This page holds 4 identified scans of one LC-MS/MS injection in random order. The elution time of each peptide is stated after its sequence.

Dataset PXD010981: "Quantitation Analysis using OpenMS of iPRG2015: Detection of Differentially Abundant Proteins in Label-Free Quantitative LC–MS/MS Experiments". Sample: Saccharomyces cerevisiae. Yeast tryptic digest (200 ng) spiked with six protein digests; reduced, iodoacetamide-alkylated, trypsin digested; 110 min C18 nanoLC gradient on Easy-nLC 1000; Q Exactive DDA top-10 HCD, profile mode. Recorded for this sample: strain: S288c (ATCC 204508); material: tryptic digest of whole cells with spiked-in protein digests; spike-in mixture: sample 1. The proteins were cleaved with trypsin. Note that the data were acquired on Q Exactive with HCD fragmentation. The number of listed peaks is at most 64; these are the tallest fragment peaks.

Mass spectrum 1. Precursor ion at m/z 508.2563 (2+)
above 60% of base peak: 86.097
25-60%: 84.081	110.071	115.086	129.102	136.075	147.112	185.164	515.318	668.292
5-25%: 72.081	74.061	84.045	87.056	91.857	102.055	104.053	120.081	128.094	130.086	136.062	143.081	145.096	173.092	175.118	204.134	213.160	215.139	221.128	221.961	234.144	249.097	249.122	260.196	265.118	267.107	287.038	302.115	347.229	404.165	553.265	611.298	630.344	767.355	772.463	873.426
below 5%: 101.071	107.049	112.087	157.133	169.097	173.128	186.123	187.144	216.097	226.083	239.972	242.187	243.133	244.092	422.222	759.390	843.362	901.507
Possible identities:
1) AANEDPASIK - 0.99
Ions assigned:
84.045,Imm-E-H2O
84.081,Imm-K-NH3
86.097,Imm-L/I
87.056,Imm-N
102.055,Imm-E
115.086,a2
129.102,y1-H2O
130.086,y1-NH3
143.081,b2
147.112,y1
242.187,y2-H2O
260.196,y2
347.229,y3
515.318,y5
630.344,y6
759.390,y7
873.426,y8
RT: 27.6 min

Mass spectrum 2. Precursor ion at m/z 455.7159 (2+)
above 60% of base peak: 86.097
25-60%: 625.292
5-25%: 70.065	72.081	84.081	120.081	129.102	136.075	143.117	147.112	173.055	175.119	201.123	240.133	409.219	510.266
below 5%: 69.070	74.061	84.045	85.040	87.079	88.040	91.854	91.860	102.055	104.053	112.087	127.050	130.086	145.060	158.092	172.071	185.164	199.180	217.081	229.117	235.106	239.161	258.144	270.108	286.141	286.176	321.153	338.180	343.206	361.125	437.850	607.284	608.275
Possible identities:
1) DGIDTAYR - 0.99
Ions assigned:
74.061,Imm-T
86.097,Imm-L/I
88.040,a1
112.087,Imm-R-NH3
136.075,Imm-Y
145.060,a2
158.092,y1-NH3
173.055,b2
175.119,y1
201.123,internal ID-CO
217.081,internal DT
229.117,internal ID
235.106,internal AY
258.144,a3
286.141,b3
321.153,y2-NH3
338.180,y2
409.219,y3
510.266,y4
607.284,y5-H2O
608.275,y5-NH3
625.292,y5
RT: 36.0 min

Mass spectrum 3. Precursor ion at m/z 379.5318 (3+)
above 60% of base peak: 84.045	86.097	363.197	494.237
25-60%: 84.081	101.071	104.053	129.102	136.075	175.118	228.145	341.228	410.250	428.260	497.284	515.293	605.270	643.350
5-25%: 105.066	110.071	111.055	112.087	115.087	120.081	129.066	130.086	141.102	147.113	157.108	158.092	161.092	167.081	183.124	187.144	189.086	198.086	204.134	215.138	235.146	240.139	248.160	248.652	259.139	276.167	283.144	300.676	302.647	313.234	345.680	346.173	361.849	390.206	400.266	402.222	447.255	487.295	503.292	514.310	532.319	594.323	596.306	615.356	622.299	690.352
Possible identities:
1) RALSSQMSTR - 0.99
Ions assigned:
84.045,Imm-Q-NH3
86.097,Imm-L/I
101.071,Imm-Q
104.053,Imm-M
112.087,Imm-R-NH3
157.108,y1-H2O
158.092,y1-NH3
161.092,internal ST-CO
175.118,y1
189.086,internal ST
228.145,b2
259.139,y2-NH3
276.167,y2
302.647,y5-H2O(2+)
313.234,a3
341.228,b3
346.173,y3-NH3
363.197,y3
400.266,a4
410.250,b4-H2O
428.260,b4
487.295,a5
494.237,y4
497.284,b5-H2O
515.293,b5
605.270,y5-NH3
615.356,a6
622.299,y5
643.350,b6
RT: 22.4 min

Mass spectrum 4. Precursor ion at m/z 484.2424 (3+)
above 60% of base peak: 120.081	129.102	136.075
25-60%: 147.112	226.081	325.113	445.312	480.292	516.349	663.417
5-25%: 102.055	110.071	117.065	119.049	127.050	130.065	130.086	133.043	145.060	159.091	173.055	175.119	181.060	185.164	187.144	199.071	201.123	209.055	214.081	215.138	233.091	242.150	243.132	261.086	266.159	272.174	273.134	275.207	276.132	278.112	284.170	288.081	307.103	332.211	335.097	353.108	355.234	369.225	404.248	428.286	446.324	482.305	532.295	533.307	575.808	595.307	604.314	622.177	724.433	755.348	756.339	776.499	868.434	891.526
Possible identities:
1) ENGSGDDLFAGLKK - 0.99
Ions assigned:
102.055,a1
120.081,Imm-F
129.102,y1-H2O
130.086,y1-NH3
147.112,y1
226.081,b2-H2O
242.150,internal AGL
275.207,y2
276.132,internal FAG
288.081,internal GDD
332.211,y6(2+)
428.286,y4-NH3
445.312,y4
516.349,y5
532.295,y10(2+)
575.808,y11(2+)
595.307,y12-H2O(2+)
604.314,y12(2+)
663.417,y6
776.499,y7
891.526,y8
RT: 59.5 min